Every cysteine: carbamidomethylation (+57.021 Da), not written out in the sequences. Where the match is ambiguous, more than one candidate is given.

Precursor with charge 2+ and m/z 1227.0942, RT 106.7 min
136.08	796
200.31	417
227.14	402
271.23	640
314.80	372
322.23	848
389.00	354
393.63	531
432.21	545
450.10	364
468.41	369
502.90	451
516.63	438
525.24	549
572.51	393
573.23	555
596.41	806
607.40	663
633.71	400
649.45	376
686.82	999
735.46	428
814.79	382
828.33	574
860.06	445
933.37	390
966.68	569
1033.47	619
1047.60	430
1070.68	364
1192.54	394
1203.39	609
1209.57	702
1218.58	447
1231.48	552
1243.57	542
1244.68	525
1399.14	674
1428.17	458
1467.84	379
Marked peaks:
mz,ion
136.08,imm(Y)
322.23,y2 or b3
1218.58,p-H2O++
1243.57,y10
1244.68,y10 M+1
First choice: TGYAAGGGVEYALPTDSFLNFFR (fairly high, 90%)
Precursor error: +1.6 ppm
Bonds covered: 1 of 22
Protein match: Porin (BK022_18035, A0A1S1P3A5)
Protein positions: 204-226
Residues the ladder does not order: T1-L13, P14-R23

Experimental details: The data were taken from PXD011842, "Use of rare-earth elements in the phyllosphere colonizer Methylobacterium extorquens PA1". Organism(s): Methylorubrum extorquens PA1. The sample: strain: PA1; material: bacterial cells. Enzyme used for proteolysis: trypsin. Acquired on Orbitrap Fusion with HCD. Expect fragment mass errors of up to 0.5 m/z.